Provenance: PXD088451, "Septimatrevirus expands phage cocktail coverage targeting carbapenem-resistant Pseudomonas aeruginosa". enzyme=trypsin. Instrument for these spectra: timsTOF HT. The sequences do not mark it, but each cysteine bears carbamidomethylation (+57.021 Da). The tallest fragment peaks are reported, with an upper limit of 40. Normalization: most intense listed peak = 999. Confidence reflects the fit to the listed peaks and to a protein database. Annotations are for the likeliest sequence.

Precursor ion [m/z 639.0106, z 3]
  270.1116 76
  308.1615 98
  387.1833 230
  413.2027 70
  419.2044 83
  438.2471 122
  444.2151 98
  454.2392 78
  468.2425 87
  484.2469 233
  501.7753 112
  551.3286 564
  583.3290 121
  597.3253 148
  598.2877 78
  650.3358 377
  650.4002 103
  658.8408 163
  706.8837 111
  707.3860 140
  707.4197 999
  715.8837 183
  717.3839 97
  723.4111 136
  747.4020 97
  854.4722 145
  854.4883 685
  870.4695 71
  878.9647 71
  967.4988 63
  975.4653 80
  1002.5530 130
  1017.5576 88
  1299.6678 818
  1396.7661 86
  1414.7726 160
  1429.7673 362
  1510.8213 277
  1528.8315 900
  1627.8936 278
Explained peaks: no assignments
Best hit: not identified
Observed mass: 1914.010 Da